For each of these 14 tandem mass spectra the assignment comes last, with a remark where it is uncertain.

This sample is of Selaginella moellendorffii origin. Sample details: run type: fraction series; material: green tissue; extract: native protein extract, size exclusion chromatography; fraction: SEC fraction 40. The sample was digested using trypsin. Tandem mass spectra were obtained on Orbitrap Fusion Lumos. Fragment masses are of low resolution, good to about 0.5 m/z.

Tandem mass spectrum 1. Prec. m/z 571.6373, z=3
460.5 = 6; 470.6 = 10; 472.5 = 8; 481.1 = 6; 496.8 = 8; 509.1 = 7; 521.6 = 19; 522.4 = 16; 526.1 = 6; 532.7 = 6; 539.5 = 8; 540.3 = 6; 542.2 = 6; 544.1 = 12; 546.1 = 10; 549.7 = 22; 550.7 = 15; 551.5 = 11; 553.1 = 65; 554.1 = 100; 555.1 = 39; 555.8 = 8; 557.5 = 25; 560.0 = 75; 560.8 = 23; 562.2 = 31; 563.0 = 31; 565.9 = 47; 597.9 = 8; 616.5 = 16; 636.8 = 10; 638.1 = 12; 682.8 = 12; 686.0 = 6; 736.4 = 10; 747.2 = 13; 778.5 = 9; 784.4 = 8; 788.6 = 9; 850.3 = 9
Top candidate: QPSKLELETAFHQGK - strong
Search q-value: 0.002; Precursor neutral mass: 1711.890 Da; Stretches of unproven order: Q1-P2, S3-K4, L5-A10, F11-K15
Annotated peaks:
460.5 = 6 "?"; 470.6 = 10 "?"; 472.5 = 8 "?"; 481.1 = 6 "?"; 496.8 = 8 "y13(3+)"; 509.1 = 7 "?"; 521.6 = 19 "?"; 522.4 = 16 "?"; 526.1 = 6 "?"; 532.7 = 6 "?"; 539.5 = 8 "?"; 540.3 = 6 "?"; 542.2 = 6 "?"; 544.1 = 12 "?"; 546.1 = 10 "?"; 549.7 = 22 "b10(2+)"; 550.7 = 15 "?"; 551.5 = 11 "?"; 553.1 = 65 "?"; 554.1 = 100 "?"; 555.1 = 39 "?"; 555.8 = 8 "?"; 557.5 = 25 "?"; 560.0 = 75 "?"; 560.8 = 23 "?"; 562.2 = 31 "?"; 563.0 = 31 "?"; 565.9 = 47 "p-18(3+)"; 597.9 = 8 "?"; 616.5 = 16 "y5"; 636.8 = 10 "y11(2+)"; 638.1 = 12 "?"; 682.8 = 12 "?"; 686.0 = 6 "?"; 736.4 = 10 "?"; 747.2 = 13 "?"; 778.5 = 9 "?"; 784.4 = 8 "?"; 788.6 = 9 "?"; 850.3 = 9 "?"

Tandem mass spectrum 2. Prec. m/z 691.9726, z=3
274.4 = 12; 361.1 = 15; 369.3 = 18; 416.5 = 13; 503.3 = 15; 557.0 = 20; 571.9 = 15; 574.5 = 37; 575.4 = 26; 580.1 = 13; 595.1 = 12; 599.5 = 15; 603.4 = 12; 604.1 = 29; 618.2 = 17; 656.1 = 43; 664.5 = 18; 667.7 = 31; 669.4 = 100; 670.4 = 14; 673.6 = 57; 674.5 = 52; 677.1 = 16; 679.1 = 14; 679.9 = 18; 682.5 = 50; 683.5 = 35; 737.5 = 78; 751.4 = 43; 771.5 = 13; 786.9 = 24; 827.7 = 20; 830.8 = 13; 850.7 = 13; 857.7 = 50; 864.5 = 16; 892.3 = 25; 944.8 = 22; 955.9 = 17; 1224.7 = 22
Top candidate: SWSPSGTDGSFDIYASDGPK - strong
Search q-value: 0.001; Precursor neutral mass: 2072.896 Da; Stretches of unproven order: S1-W2, P4-S10, F11-D12, D17-K20
Annotated peaks:
274.4 = 12 "b2"; 361.1 = 15 "b3"; 369.3 = 18 "y7(2+)"; 416.5 = 13 "y4"; 503.3 = 15 "y5"; 557.0 = 20 "y10(2+)"; 571.9 = 15 "?"; 574.5 = 37 "y6"; 575.4 = 26 "?"; 580.1 = 13 "?"; 595.1 = 12 "?"; 599.5 = 15 "?"; 603.4 = 12 "?"; 604.1 = 29 "b12-18(2+)"; 618.2 = 17 "?"; 656.1 = 43 "?"; 664.5 = 18 "?"; 667.7 = 31 "?"; 669.4 = 100 "b13(2+)"; 670.4 = 14 "?"; 673.6 = 57 "?"; 674.5 = 52 "?"; 677.1 = 16 "?"; 679.1 = 14 "?"; 679.9 = 18 "?"; 682.5 = 50 "?"; 683.5 = 35 "?"; 737.5 = 78 "y7"; 751.4 = 43 "?"; 771.5 = 13 "?"; 786.9 = 24 "?"; 827.7 = 20 "?"; 830.8 = 13 "?"; 850.7 = 13 "y8"; 857.7 = 50 "y17(2+)"; 864.5 = 16 "?"; 892.3 = 25 "?"; 944.8 = 22 "?"; 955.9 = 17 "?"; 1224.7 = 22 "b12"

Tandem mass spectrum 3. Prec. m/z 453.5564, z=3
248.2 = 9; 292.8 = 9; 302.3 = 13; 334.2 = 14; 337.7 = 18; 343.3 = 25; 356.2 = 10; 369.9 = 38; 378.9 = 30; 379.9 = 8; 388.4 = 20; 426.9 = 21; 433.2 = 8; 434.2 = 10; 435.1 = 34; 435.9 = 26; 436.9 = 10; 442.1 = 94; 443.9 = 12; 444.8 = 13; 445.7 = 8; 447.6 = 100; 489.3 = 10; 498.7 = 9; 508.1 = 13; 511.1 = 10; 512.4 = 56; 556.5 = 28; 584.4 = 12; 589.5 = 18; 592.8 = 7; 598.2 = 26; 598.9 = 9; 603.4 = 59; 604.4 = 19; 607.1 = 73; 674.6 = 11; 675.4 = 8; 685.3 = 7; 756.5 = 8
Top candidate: THDTETANQITK - very strong
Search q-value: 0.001; Precursor neutral mass: 1357.647 Da; Stretches of unproven order: T1-E5, Q9-I10
Annotated peaks:
248.2 = 9 "y2"; 292.8 = 9 "b5(2+)"; 302.3 = 13 "?"; 334.2 = 14 "?"; 337.7 = 18 "y6(2+)"; 343.3 = 25 "b6(2+) or y3-18"; 356.2 = 10 "?"; 369.9 = 38 "b7-18(2+)"; 378.9 = 30 "b7(2+)"; 379.9 = 8 "?"; 388.4 = 20 "y7(2+)"; 426.9 = 21 "b8-18(2+)"; 433.2 = 8 "?"; 434.2 = 10 "?"; 435.1 = 34 "?"; 435.9 = 26 "?"; 436.9 = 10 "?"; 442.1 = 94 "?"; 443.9 = 12 "?"; 444.8 = 13 "?"; 445.7 = 8 "?"; 447.6 = 100 "p-18(3+)"; 489.3 = 10 "y4"; 498.7 = 9 "?"; 508.1 = 13 "?"; 511.1 = 10 "?"; 512.4 = 56 "?"; 556.5 = 28 "b10(2+)"; 584.4 = 12 "b5"; 589.5 = 18 "?"; 592.8 = 7 "?"; 598.2 = 26 "?"; 598.9 = 9 "?"; 603.4 = 59 "y5"; 604.4 = 19 "y5 M+1"; 607.1 = 73 "b11(2+)"; 674.6 = 11 "y6"; 675.4 = 8 "?"; 685.3 = 7 "b6"; 756.5 = 8 "b7"

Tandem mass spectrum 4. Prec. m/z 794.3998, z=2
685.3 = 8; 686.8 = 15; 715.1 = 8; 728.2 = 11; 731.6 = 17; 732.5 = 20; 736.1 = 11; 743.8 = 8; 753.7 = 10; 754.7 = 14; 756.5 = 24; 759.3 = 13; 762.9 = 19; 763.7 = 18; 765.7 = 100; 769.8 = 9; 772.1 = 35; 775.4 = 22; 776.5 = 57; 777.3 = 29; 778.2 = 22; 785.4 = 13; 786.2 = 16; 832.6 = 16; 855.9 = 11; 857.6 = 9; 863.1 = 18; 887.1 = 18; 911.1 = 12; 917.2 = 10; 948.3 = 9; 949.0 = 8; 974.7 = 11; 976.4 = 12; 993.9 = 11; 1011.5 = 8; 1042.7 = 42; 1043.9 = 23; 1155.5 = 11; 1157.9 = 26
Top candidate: M[Oxidation]GNINPLTGSNGQIR - weak
Precursor neutral mass: 1586.785 Da
Annotated peaks:
685.3 = 8 "?"; 686.8 = 15 "?"; 715.1 = 8 "?"; 728.2 = 11 "?"; 731.6 = 17 "y7"; 732.5 = 20 "?"; 736.1 = 11 "?"; 743.8 = 8 "?"; 753.7 = 10 "?"; 754.7 = 14 "?"; 756.5 = 24 "b7"; 759.3 = 13 "?"; 762.9 = 19 "?"; 763.7 = 18 "?"; 765.7 = 100 "?"; 769.8 = 9 "?"; 772.1 = 35 "?"; 775.4 = 22 "?"; 776.5 = 57 "?"; 777.3 = 29 "?"; 778.2 = 22 "?"; 785.4 = 13 "p-18(2+)"; 786.2 = 16 "?"; 832.6 = 16 "y8"; 855.9 = 11 "?"; 857.6 = 9 "b8"; 863.1 = 18 "?"; 887.1 = 18 "?"; 911.1 = 12 "?"; 917.2 = 10 "?"; 948.3 = 9 "?"; 949.0 = 8 "?"; 974.7 = 11 "?"; 976.4 = 12 "?"; 993.9 = 11 "?"; 1011.5 = 8 "?"; 1042.7 = 42 "y10"; 1043.9 = 23 "y10 M+1"; 1155.5 = 11 "?"; 1157.9 = 26 "?"

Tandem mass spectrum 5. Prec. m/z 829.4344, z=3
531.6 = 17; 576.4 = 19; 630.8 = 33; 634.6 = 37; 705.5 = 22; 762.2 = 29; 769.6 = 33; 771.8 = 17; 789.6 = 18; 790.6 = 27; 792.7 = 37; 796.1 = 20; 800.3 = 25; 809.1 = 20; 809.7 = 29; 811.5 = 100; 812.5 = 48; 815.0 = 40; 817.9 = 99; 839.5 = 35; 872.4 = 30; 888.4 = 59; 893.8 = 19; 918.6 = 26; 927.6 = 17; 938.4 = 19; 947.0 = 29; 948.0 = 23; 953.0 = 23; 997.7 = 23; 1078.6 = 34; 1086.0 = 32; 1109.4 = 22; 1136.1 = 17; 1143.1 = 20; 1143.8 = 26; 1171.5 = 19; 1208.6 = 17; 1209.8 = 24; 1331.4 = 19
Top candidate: AIEYVESGM[Oxidation]VLGLGTGSTAAFVVAK - strong
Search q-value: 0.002; Precursor neutral mass: 2485.281 Da; Stretches of unproven order: A1-V5, E6-L11, G12-T18, A20-V22, V23-K25
Annotated peaks:
531.6 = 17 "?"; 576.4 = 19 "b5"; 630.8 = 33 "?"; 634.6 = 37 "y6"; 705.5 = 22 "y7"; 762.2 = 29 "?"; 769.6 = 33 "?"; 771.8 = 17 "?"; 789.6 = 18 "?"; 790.6 = 27 "?"; 792.7 = 37 "?"; 796.1 = 20 "?"; 800.3 = 25 "?"; 809.1 = 20 "?"; 809.7 = 29 "?"; 811.5 = 100 "?"; 812.5 = 48 "?"; 815.0 = 40 "?"; 817.9 = 99 "?"; 839.5 = 35 "?"; 872.4 = 30 "?"; 888.4 = 59 "?"; 893.8 = 19 "?"; 918.6 = 26 "?"; 927.6 = 17 "?"; 938.4 = 19 "?"; 947.0 = 29 "y20-18(2+)"; 948.0 = 23 "?"; 953.0 = 23 "?"; 997.7 = 23 "?"; 1078.6 = 34 "?"; 1086.0 = 32 "b22(2+)"; 1109.4 = 22 "?"; 1136.1 = 17 "?"; 1143.1 = 20 "?"; 1143.8 = 26 "?"; 1171.5 = 19 "?"; 1208.6 = 17 "b11"; 1209.8 = 24 "?"; 1331.4 = 19 "?"

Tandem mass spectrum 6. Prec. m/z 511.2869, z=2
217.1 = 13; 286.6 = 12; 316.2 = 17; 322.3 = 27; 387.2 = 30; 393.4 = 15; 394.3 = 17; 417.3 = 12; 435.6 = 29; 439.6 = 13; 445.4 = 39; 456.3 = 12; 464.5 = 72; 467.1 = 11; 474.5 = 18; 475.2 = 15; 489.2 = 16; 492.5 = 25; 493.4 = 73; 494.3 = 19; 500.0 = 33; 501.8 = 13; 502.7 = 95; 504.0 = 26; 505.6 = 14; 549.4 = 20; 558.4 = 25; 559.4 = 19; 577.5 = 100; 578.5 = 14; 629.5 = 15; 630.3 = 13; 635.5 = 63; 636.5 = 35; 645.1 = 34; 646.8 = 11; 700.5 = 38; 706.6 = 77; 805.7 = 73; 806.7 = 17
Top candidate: no peptide assigned
Precursor neutral mass: 1020.559 Da

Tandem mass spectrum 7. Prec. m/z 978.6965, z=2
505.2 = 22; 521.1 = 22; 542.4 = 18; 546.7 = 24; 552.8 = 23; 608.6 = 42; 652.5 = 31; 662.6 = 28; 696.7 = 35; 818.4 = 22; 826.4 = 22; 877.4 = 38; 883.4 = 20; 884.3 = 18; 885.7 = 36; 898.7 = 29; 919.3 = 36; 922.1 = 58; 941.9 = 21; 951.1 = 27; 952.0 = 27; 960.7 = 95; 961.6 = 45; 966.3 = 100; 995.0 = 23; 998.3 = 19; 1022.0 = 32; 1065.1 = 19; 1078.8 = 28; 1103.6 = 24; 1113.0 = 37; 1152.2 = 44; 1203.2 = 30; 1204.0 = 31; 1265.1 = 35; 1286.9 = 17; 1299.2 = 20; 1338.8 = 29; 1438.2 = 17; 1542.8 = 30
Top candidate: unknown
Precursor neutral mass: 1955.378 Da

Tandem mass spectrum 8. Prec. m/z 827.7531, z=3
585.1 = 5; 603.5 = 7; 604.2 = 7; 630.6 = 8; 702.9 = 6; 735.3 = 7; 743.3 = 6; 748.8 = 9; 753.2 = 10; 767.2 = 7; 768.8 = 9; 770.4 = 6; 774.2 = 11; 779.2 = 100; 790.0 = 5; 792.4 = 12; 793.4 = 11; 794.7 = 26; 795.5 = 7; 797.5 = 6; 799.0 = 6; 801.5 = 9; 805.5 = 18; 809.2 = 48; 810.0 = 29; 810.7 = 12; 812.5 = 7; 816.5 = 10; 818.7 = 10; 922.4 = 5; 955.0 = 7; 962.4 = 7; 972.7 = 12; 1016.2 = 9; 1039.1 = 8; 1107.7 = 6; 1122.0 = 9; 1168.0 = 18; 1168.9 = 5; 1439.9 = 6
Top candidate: unidentified
Precursor neutral mass: 2480.237 Da

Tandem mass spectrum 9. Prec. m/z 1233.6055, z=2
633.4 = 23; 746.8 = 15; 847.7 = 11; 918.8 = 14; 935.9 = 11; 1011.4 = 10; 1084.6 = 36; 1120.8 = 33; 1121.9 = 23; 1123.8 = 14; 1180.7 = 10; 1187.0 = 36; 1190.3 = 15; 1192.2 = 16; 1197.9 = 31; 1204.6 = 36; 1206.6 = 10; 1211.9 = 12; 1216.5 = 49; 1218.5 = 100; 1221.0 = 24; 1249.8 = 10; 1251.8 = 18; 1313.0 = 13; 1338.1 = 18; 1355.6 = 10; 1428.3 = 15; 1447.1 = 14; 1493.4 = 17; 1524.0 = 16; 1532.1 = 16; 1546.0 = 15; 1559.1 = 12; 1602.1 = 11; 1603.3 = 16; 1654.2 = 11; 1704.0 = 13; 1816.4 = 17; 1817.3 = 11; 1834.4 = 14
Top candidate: NAWSVAAIMSAIMTTATIQDNEK - strong
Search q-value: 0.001; Precursor neutral mass: 2465.196 Da; Stretches of unproven order: N1-I8, M9-I12, Q19-K23
Annotated peaks:
633.4 = 23 "y5"; 746.8 = 15 "y6"; 847.7 = 11 "y7"; 918.8 = 14 "y8"; 935.9 = 11 "?"; 1011.4 = 10 "?"; 1084.6 = 36 "?"; 1120.8 = 33 "y10"; 1121.9 = 23 "y10 M+1"; 1123.8 = 14 "?"; 1180.7 = 10 "?"; 1187.0 = 36 "?"; 1190.3 = 15 "?"; 1192.2 = 16 "?"; 1197.9 = 31 "b12-18"; 1204.6 = 36 "?"; 1206.6 = 10 "?"; 1211.9 = 12 "?"; 1216.5 = 49 "?"; 1218.5 = 100 "?"; 1221.0 = 24 "?"; 1249.8 = 10 "?"; 1251.8 = 18 "y11"; 1313.0 = 13 "?"; 1338.1 = 18 "?"; 1355.6 = 10 "?"; 1428.3 = 15 "?"; 1447.1 = 14 "?"; 1493.4 = 17 "?"; 1524.0 = 16 "?"; 1532.1 = 16 "?"; 1546.0 = 15 "?"; 1559.1 = 12 "?"; 1602.1 = 11 "b16-18"; 1603.3 = 16 "?"; 1654.2 = 11 "y15"; 1704.0 = 13 "b17-17"; 1816.4 = 17 "?"; 1817.3 = 11 "?"; 1834.4 = 14 "b18"

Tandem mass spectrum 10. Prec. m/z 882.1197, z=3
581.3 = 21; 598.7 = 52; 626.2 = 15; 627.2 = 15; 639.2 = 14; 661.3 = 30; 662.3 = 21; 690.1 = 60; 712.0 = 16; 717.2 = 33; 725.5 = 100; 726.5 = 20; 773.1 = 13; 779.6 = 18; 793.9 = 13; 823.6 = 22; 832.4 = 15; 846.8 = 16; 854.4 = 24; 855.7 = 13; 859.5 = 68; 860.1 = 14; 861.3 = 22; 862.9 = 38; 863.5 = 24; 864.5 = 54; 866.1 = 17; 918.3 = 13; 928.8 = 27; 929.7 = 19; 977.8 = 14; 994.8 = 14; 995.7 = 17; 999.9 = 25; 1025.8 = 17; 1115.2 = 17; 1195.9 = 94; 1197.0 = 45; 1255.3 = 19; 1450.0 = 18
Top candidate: DTTGHGSHVSSIAAGAPVAGVNELGLAR - strong
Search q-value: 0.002; Precursor neutral mass: 2643.337 Da; Stretches of unproven order: D1-A13, P17-V18, G20-L24, G25-R28
Annotated peaks:
581.3 = 21 "?"; 598.7 = 52 "y12(2+)"; 626.2 = 15 "b13(2+)"; 627.2 = 15 "?"; 639.2 = 14 "?"; 661.3 = 30 "b14(2+)"; 662.3 = 21 "?"; 690.1 = 60 "b15(2+)"; 712.0 = 16 "?"; 717.2 = 33 "?"; 725.5 = 100 "b16(2+)"; 726.5 = 20 "?"; 773.1 = 13 "?"; 779.6 = 18 "?"; 793.9 = 13 "?"; 823.6 = 22 "b18(2+)"; 832.4 = 15 "?"; 846.8 = 16 "?"; 854.4 = 24 "?"; 855.7 = 13 "?"; 859.5 = 68 "?"; 860.1 = 14 "?"; 861.3 = 22 "?"; 862.9 = 38 "?"; 863.5 = 24 "?"; 864.5 = 54 "?"; 866.1 = 17 "?"; 918.3 = 13 "?"; 928.8 = 27 "y9"; 929.7 = 19 "y9 M+1"; 977.8 = 14 "?"; 994.8 = 14 "?"; 995.7 = 17 "?"; 999.9 = 25 "y10"; 1025.8 = 17 "?"; 1115.2 = 17 "b24(2+)"; 1195.9 = 94 "y12"; 1197.0 = 45 "y12 M+1"; 1255.3 = 19 "?"; 1450.0 = 18 "b16"

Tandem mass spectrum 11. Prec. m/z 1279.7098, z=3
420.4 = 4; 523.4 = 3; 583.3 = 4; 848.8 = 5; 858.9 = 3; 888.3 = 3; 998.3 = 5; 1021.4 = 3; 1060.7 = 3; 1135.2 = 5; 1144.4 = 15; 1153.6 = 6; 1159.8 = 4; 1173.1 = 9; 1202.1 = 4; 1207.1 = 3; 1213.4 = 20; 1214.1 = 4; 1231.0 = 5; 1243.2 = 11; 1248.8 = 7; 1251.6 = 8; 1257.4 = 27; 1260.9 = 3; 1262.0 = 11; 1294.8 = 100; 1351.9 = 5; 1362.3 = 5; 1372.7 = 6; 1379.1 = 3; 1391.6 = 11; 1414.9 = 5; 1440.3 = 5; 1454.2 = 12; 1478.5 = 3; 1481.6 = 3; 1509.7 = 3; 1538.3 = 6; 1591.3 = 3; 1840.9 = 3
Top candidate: no reliable match
Precursor neutral mass: 3836.108 Da

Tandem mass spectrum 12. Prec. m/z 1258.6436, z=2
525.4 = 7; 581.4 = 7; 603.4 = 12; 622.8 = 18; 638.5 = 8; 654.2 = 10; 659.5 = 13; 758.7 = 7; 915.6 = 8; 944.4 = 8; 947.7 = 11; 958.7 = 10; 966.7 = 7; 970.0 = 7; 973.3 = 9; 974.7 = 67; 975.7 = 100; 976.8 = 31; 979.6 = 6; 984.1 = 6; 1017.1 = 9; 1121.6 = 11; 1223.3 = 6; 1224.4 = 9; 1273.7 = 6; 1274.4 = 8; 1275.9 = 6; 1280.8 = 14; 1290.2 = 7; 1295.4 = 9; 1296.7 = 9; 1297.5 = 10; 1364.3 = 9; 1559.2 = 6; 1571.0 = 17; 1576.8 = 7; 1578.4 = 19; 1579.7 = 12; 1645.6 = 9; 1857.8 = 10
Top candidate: no confident match
Precursor neutral mass: 2515.273 Da

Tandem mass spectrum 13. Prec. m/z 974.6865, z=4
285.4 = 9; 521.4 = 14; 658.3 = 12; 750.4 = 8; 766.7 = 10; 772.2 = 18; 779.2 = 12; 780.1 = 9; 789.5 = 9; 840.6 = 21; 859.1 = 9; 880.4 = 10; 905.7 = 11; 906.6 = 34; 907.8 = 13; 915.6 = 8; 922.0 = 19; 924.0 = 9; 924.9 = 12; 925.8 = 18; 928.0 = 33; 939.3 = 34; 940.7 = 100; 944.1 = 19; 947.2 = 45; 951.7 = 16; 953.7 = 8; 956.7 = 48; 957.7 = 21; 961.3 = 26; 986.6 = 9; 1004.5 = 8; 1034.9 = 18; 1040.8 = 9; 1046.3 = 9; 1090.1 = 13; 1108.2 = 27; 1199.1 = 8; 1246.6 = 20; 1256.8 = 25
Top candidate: no confident match
Precursor neutral mass: 3894.717 Da

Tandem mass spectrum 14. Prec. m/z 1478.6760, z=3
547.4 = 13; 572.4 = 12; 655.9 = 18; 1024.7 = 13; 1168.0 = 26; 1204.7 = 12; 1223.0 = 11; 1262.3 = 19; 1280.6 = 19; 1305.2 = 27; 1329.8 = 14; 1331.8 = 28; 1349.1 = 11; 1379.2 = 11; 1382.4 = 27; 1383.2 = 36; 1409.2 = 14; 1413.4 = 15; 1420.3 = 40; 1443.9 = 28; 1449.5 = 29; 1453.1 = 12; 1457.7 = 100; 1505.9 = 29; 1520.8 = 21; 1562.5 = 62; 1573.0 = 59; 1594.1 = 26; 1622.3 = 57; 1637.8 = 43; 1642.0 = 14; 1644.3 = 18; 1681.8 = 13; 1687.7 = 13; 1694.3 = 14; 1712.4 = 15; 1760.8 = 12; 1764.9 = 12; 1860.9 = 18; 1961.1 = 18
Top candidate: no confident match
Precursor neutral mass: 4433.006 Da